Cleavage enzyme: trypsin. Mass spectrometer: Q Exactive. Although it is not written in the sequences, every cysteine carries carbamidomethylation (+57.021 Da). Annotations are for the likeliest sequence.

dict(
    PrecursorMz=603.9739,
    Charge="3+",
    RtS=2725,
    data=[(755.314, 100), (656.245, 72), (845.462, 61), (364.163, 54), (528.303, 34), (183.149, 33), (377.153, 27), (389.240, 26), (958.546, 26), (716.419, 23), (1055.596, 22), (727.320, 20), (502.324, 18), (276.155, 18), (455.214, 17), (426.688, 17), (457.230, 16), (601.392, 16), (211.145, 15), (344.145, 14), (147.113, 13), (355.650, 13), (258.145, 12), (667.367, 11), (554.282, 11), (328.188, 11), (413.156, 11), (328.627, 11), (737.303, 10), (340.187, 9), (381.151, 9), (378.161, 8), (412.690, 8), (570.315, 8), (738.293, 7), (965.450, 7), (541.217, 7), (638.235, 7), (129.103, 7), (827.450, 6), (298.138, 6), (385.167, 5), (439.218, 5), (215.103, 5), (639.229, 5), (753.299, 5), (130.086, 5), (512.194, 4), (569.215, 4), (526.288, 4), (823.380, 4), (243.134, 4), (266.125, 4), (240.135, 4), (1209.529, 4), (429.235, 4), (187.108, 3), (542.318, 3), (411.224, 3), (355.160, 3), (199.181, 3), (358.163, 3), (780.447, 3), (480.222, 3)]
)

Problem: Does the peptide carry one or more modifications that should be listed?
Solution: None.

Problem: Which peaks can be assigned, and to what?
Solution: 147.113 y1, 276.155 y2, 389.240 y3, 502.324 y4, 601.392 y5, 716.419 y6, 845.462 y7, 958.546 y8, 1055.596 y9, 528.303 y9^2, 413.156 b4, 541.217 b5, 656.245 b6, 328.627 b6^2, 755.314 b7, 378.161 b7^2, 426.688 b8^2, 965.450 b9, 1209.529 b11, 129.103 y1-H2O, 130.086 y1-NH3, 258.145 y2-H2O, 827.450 y7-H2O, 638.235 b6-H2O, 737.303 b7-H2O, 738.293 b7-NH3, 385.167 a4, 727.320 a7, 183.149 PL-CO internal, 187.108 DV-CO internal, 211.145 PL internal, 215.103 DV internal, 243.134 LE internal, 266.125 HQ internal, 328.188 DVI internal, 340.187 PLE internal, 344.145 EDV internal, 358.163 LED internal, 381.151 HQD internal, 455.214 PLED internal, 457.230 LEDV internal, 480.222 HQDV internal, 512.194 MHQD internal, 554.282 PLEDV internal, 667.367 PLEDVI internal, 639.229 b6-H2O M+1

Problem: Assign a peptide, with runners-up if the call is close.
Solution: SGMHQDVPLEDVIIEK
Probability: 0.99
Competing matches: -

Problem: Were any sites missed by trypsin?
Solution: Zero missed sites.

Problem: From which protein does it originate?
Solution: Peptidyl-prolyl cis-trans isomerase (ppiB, A0A6L9JPU9), residues 144 to 159.

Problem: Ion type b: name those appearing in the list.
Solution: b4, b5, b6, b7, b8, b9 and b11.